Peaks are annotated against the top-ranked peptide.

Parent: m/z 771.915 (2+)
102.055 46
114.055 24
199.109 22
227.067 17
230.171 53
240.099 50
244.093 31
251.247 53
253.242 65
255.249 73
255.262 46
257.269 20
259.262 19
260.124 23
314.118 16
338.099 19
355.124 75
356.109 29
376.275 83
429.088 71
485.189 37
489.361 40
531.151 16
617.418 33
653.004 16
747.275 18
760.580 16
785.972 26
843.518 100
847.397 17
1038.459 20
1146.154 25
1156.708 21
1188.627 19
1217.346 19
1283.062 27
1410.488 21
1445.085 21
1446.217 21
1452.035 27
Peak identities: y1 +K(tmt) 376.275 | y2 +L 489.361 | y3 +Q 617.418 | y5 +PE 843.518 | b1 +(ac)-A 114.055 | imm E 102.055 | cleaved tag 230.171
Peptide call: (ac)-AEQDLTPEQLK(tmt)
Assignment confidence: very high, 99%
Theoretical neutral mass: 1541.8140 Da
Share of listed intensity explained: 28%
Protein's organism: Cyprinodon variegatus
Measured neutral mass: 1541.815 Da

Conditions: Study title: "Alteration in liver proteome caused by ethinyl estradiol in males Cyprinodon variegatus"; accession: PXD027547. The biological material was derived from Cyprinodon variegatus. Sample details: run type: fraction series; material: liver; sex: male; TMT mix: 5 ethinyl estradiol 100 ng/L pools and 5 solvent control (DMSO) pools; time: 7 days exposure. The protease used was trypsin. MS used: LTQ Orbitrap Elite.